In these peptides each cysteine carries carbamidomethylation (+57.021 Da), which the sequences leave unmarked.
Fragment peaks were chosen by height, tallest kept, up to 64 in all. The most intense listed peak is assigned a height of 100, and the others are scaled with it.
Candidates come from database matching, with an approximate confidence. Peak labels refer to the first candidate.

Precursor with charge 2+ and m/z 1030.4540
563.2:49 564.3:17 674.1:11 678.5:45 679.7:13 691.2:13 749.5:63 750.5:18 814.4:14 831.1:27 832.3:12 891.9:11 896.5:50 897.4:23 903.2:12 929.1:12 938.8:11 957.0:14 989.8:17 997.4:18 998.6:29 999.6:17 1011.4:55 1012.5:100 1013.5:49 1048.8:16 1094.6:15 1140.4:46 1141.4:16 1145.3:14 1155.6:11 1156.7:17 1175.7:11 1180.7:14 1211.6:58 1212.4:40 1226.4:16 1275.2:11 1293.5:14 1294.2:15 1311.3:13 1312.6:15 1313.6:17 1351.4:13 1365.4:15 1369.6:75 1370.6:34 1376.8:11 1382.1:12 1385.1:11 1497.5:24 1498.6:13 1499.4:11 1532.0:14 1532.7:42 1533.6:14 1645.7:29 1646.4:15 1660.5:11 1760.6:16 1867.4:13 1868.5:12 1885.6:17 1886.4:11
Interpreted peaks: 563.2 (y4), 564.3 (y4 13C), 674.1 (b6-NH3), 678.5 (y5), 679.7 (y5 13C), 691.2 (b6), 749.5 (y6), 750.5 (y6 13C), 831.1 (b8-H2O), 896.5 (y7), 897.4 (y7 13C), 903.2 (b9-NH3), 1011.4 (y8), 1140.4 (y9), 1141.4 (y9 13C), 1211.6 (y10), 1212.4 (y10 13C), 1293.5 (b12-H2O), 1311.3 (b12), 1312.6 (y11), 1365.4 (b13-NH3), 1369.6 (y12), 1370.6 (y12 13C), 1497.5 (b14), 1498.6 (b14 13C), 1532.7 (y13), 1533.6 (y13 13C), 1645.7 (y14), 1760.6 (y15), 1885.6 (b17), 1886.4 (b17 13C)
Putative peptide: GQNDLM[Dioxidation]GTAEDFADQFLR, probability 90%
PTMs: dioxidation on M6
Chemical formula: C86H130N24O33S
Theoretical neutral mass: 2058.8953 Da
Mass error: -0.9 ppm
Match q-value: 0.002
From protein: Surfeit locus protein 4 (SURF4, O15260)
Organism: Homo sapiens
Neutral mass: 2058.893 Da
Stretches of unproven order: G1-N3, Q15-L17

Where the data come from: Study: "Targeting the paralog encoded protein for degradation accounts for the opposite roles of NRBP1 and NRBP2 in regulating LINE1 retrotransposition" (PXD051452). The specimen is from Homo sapiens. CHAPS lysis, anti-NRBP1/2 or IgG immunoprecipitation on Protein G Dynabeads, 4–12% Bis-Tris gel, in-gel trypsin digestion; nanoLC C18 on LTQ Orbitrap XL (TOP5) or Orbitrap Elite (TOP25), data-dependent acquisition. Conditions of this sample: strain: MCF-7; material: cells; extract: immunoprecipitate, in-gel trypsin digest. The enzyme used for digestion was trypsin. Fragment tolerance: 0.5 m/z.